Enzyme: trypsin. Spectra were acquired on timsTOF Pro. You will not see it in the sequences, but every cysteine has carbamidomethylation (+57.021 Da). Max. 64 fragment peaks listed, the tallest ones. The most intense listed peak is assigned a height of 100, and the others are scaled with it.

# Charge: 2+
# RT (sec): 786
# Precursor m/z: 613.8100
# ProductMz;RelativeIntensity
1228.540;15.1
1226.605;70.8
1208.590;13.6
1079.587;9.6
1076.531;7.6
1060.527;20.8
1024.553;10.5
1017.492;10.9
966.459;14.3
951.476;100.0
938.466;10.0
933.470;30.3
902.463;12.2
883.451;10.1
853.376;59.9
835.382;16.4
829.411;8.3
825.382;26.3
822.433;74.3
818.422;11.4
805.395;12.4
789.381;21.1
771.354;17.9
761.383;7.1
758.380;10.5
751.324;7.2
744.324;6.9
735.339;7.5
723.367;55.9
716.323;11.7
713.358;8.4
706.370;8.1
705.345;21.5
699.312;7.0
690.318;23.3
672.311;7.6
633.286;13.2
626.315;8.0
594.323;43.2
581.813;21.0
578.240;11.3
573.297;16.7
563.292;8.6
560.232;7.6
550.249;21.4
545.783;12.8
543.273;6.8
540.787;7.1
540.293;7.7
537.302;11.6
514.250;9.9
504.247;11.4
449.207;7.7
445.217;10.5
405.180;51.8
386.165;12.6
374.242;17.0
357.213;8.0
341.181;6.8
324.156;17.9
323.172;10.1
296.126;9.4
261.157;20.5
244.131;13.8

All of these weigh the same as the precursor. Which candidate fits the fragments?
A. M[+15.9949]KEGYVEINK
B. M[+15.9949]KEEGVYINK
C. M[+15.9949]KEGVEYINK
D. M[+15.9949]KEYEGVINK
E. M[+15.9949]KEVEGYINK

Option E.

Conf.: very high
Peak labels: 244.13 (y2-NH3), 261.16 (y2), 341.18 (b3-CH4SO), 357.21 (y3-NH3), 374.24 (y3), 405.18 (b3), 504.25 (b4), 537.30 (y4), 540.29 (y9(2+)), 594.32 (y5), 626.32 (b6-CH4SO), 633.29 (b5), 690.32 (b6), 723.37 (y6), 789.38 (b7-CH4SO), 822.43 (y7), 825.38 (a7), 853.38 (b7), 902.46 (b8-CH4SO), 933.47 (y8-H2O), 938.47 (a8), 951.48 (y8), 966.46 (b8), 1226.61 (precursor)